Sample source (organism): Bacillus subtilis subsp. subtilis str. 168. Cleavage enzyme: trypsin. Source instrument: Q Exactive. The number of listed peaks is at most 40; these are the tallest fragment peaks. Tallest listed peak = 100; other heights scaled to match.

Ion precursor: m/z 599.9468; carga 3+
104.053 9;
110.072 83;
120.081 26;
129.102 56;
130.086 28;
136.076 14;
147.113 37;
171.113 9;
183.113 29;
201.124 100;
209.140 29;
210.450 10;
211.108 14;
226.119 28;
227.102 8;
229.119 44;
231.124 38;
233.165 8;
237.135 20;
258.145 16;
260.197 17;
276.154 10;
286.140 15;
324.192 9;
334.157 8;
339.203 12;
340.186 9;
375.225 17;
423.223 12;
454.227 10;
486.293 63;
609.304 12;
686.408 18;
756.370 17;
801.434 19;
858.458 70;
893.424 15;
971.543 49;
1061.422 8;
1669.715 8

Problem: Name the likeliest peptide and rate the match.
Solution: KHVYDMMHFWFEK - high

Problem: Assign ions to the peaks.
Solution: [(104.053, "immonium M"), (110.072, "immonium H"), (120.081, "immonium F"), (129.102, "y1-H2O"), (130.086, "y1-NH3"), (136.076, "immonium Y"), (147.113, "y1"), (258.145, "y2-H2O"), (276.154, "y2"), (423.223, "y3"), (609.304, "y4"), (756.370, "y5"), (893.424, "y6"), (1669.715, "y12")]

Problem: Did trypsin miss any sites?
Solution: 1 skipped, after K1.

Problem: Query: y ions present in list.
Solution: y1, y2, y3, y4, y5, y6 and y12.